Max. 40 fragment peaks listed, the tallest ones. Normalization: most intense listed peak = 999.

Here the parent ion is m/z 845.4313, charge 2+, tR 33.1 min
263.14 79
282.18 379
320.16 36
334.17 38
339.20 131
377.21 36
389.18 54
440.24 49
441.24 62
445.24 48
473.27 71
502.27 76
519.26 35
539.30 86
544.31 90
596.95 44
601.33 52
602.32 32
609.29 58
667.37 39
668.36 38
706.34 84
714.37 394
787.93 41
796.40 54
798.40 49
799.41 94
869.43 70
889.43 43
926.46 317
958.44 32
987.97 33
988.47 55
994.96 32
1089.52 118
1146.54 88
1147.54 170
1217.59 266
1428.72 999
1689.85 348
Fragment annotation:
440.24,y(4)+
539.30,y(5)+
667.37,y(6)+
798.40,y(7)+
869.43,y(8)+
926.46,y(9)+
1089.52,y(10)+
1146.54,y(11)+
1217.59,y(12)+
609.29,y(12)++
714.37,y(14)++
263.14,b(2)+
473.27,b(4)+
544.31,b(5)+
601.33,b(6)+
1689.85,prec+
282.18,PIA internal
339.20,PIAG internal
445.24,YPIA internal
502.27,PIAGY internal
ID: VYPIAGYGAMQVGAHR
Chance of being right: 0.99
Other possibilities: none found
Mods: none
Precursor error: +1.4 ppm
Matched intensity: 58%
Bonds covered: 10 of 15
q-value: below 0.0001
From protein: DUF4440 domain-containing protein (CCNA_00934, A0A0H3C5Z6)
Protein positions: 116-131
Taxon: Caulobacter vibrioides
Measured neutral mass: 1688.848 Da

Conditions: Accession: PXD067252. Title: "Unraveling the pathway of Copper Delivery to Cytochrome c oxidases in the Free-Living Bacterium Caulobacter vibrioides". organism=Caulobacter vibrioides NA1000. Conditions of this sample: strain: NA1000; material: whole cells. For digestion, trypsin was used. Analysis was carried out on timsTOF Pro.